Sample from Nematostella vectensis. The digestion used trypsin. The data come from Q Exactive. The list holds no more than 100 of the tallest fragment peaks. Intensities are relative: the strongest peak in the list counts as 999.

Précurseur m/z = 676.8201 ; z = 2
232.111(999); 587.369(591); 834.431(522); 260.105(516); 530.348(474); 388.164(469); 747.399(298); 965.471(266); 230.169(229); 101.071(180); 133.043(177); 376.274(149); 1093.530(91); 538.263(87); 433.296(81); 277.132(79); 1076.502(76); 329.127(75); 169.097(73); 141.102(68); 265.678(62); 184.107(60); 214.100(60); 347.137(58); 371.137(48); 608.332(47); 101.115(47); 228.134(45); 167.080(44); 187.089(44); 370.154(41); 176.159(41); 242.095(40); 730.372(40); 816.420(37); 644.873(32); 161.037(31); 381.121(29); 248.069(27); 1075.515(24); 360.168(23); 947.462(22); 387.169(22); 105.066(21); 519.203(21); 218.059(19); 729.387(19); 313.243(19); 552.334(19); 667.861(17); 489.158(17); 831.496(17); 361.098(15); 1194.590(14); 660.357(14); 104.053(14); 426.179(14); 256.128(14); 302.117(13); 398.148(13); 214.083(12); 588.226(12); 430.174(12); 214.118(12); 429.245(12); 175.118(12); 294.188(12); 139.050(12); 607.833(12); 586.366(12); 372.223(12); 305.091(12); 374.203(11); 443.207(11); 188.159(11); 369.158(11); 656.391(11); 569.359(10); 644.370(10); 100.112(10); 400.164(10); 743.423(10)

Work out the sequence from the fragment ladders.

At charge 2+, a precursor m/z of 676.8201 gives a neutral mass of 1351.626 Da.

y series, reading in from the C-terminus, initial value water plus a proton (19.018):
y1 376.274: +357.256 = K(+229.16)
y2 433.296: +57.022 = G
y3 530.348: +97.052 = P
y4 587.369: +57.021 = G
y5 747.399: +160.030 = C(+57.02)
y6 834.431: +87.032 = S
y7 965.471: +131.040 = M
y8 1093.530: +128.059 = Q
Last y ion to whole peptide (MH+): 259.10 = a mass that would fit C(+57.02) + V, or M + Q

Here is the b series, read from the N-terminus and starting from a proton (1.007):
b2 260.105: +259.098 = a mass that would fit C(+57.02) + V, or M + Q
b3 388.164: +128.059 = Q
b4 519.203: +131.039 = M

These singly charged ions give only part of the sequence: {259.098}QMSC[Carbamidomethyl]GPGK[TMT6plex].

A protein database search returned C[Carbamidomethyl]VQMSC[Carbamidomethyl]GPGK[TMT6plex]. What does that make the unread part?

The gap of 259.098 is C[Carbamidomethyl]V, calculated 259.099.
Total: 1351.625 Da calculated, 1351.626 Da from the precursor.

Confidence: secure, 99%
Matched peaks: 101.071 immonium Q; 104.053 immonium M; 133.043 a1+; 218.059 int C[Carbamidomethyl]G; 228.134 int VQ; 230.169 cleaved tag; 232.111 a2+; 242.095 b2-H2O+; 248.069 int SC[Carbamidomethyl]; 260.105 b2+; 305.091 int SC[Carbamidomethyl]G; 329.127 int QMS-H2O; 347.137 int QMS; 360.168 a3+; 370.154 b3-H2O+; 371.137 b3-NH3+; 374.203 y5++; 376.274 y1+; 388.164 b3+; 433.296 y2+; 519.203 b4+; 530.348 y3+; 538.263 y8-H2O++; 569.359 y4-H2O+; 587.369 y4+; 588.226 b5-H2O+; 730.372 y5-NH3+; 747.399 y5+; 816.420 y6-H2O+; 834.431 y6+; 947.462 y7-H2O+; 965.471 y7+; 1075.515 y8-H2O+; 1076.502 y8-NH3+; 1093.530 y8+